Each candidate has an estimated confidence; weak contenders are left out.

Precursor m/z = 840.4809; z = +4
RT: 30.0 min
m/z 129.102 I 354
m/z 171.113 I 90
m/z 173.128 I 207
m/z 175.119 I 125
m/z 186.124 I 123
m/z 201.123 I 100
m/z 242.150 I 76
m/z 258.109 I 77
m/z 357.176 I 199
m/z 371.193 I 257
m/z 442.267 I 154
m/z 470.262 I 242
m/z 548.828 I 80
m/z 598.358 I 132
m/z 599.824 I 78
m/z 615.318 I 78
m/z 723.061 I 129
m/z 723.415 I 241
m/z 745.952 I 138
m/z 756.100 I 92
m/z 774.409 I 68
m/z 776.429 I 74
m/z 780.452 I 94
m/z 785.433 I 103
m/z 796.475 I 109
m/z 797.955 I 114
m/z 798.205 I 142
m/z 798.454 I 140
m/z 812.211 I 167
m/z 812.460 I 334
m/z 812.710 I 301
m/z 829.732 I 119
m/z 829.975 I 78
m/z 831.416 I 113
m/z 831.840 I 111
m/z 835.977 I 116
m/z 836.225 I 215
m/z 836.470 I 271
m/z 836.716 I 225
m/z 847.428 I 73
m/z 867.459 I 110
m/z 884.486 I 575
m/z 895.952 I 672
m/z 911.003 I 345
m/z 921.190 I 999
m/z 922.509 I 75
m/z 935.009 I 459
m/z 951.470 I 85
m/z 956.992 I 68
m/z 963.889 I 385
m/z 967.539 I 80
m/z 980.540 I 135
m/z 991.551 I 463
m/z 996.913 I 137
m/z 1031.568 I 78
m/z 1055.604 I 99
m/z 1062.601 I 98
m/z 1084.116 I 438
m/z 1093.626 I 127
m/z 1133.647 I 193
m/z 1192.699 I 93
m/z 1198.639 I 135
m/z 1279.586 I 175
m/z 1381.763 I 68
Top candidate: IGAEVKPGDILVGKITPKSETELAPEERLLR
Reliability: 99%
Modified residues: none | Molecular formula: C149H256N40O47 | Theoretical neutral mass: 3357.8872 Da | Bond coverage: 16 of 30 | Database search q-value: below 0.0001 | Protein match: DNA-directed RNA polymerase subunit beta (rpoB, B2UQY2)
Labelled peaks:
m/z 129.102 I 354 annotation ?
m/z 171.113 I 90 annotation b2
m/z 173.128 I 207 annotation ?
m/z 175.119 I 125 annotation y1
m/z 186.124 I 123 annotation internal GK
m/z 201.123 I 100 annotation ?
m/z 242.150 I 76 annotation b3
m/z 258.109 I 77 annotation internal GAE
m/z 357.176 I 199 annotation internal GAEV
m/z 371.193 I 257 annotation b4
m/z 442.267 I 154 annotation a5
m/z 470.262 I 242 annotation b5
m/z 548.828 I 80 annotation y9 2+
m/z 598.358 I 132 annotation b6
m/z 599.824 I 78 annotation ?
m/z 615.318 I 78 annotation ?
m/z 723.061 I 129 annotation ?
m/z 723.415 I 241 annotation ?
m/z 745.952 I 138 annotation b15 2+
m/z 756.100 I 92 annotation y20 3+
m/z 774.409 I 68 annotation ?
m/z 776.429 I 74 annotation ?
m/z 780.452 I 94 annotation ?
m/z 785.433 I 103 annotation ?
m/z 796.475 I 109 annotation b16 2+
m/z 797.955 I 114 annotation y29 4+
m/z 798.205 I 142 annotation y29 4+ iso1
m/z 798.454 I 140 annotation y6-NH3
m/z 812.211 I 167 annotation y30 4+
m/z 812.460 I 334 annotation y30 4+ iso1
m/z 812.710 I 301 annotation y30 4+ iso2
m/z 829.732 I 119 annotation ?
m/z 829.975 I 78 annotation ?
m/z 831.416 I 113 annotation ?
m/z 831.840 I 111 annotation ?
m/z 835.977 I 116 annotation precursor-H2O 4+
m/z 836.225 I 215 annotation precursor-NH3 4+
m/z 836.470 I 271 annotation precursor-NH3 4+ iso1
m/z 836.716 I 225 annotation precursor-NH3 4+ iso2
m/z 847.428 I 73 annotation ?
m/z 867.459 I 110 annotation b9
m/z 884.486 I 575 annotation y15 2+
m/z 895.952 I 672 annotation ?
m/z 911.003 I 345 annotation ?
m/z 921.190 I 999 annotation y25 3+
m/z 922.509 I 75 annotation ?
m/z 935.009 I 459 annotation y16 2+
m/z 951.470 I 85 annotation ?
m/z 956.992 I 68 annotation ?
m/z 963.889 I 385 annotation y26 3+
m/z 967.539 I 80 annotation ?
m/z 980.540 I 135 annotation b10
m/z 991.551 I 463 annotation y17 2+
m/z 996.913 I 137 annotation y27 3+
m/z 1031.568 I 78 annotation ?
m/z 1055.604 I 99 annotation y18 2+
m/z 1062.601 I 98 annotation ?
m/z 1084.116 I 438 annotation y19 2+
m/z 1093.626 I 127 annotation b11
m/z 1133.647 I 193 annotation y20 2+
m/z 1192.699 I 93 annotation b12
m/z 1198.639 I 135 annotation ?
m/z 1279.586 I 175 annotation ?
m/z 1381.763 I 68 annotation ?

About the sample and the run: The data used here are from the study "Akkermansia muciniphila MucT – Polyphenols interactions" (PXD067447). Taxon: Akkermansia muciniphila ATCC BAA-835. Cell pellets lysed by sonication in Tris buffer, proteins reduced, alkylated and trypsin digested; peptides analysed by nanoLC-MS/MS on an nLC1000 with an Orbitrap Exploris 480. Sample conditions: strain: MucT (ATCC BAA-835); material: cells; medium: basal medium; treatment: vehicle control; time: 12 h. The proteins were cleaved with trypsin. The spectra come from Orbitrap Exploris 480, and fragmentation was by HCD.